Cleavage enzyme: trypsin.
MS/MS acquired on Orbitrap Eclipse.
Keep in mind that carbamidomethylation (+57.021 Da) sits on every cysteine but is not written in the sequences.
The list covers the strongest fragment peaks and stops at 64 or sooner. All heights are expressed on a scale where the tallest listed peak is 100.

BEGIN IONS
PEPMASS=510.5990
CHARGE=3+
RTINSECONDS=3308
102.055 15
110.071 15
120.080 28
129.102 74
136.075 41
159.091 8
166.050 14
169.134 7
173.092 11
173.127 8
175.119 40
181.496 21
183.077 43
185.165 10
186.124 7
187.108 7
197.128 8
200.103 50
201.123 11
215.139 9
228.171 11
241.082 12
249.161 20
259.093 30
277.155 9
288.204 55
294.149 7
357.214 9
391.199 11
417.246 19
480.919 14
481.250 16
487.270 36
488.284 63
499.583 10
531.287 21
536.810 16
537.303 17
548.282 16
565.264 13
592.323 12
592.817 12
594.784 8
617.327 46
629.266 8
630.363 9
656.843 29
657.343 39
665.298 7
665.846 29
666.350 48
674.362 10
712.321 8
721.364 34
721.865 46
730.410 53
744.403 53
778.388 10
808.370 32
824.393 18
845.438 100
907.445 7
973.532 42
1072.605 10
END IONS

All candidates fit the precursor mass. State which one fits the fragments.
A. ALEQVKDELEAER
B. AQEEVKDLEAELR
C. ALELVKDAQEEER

B = AQEEVKDLEAELR.

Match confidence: secure
Annotated peaks: 102.06 immonium E | 175.12 y1+ | 183.08 b2-NH3+ | 200.10 b2+ | 228.17 VK internal | 241.08 EE-H2O internal | 259.09 EE internal | 288.20 y2+ | 357.21 EVK internal | 417.25 y3+ | 487.27 y8++ | 488.28 y4+ | 536.81 y9++ | 592.32 y10-H2O++ | 592.82 y10-NH3++ | 617.33 y5+ | 656.84 y11-H2O++ | 657.34 y11-H2O++ 13C | 665.85 y11++ | 721.36 y12-NH3++ | 721.87 y12-NH3++ 13C | 730.41 y6+ | 845.44 y7+ | 973.53 y8+ | 1072.61 y9+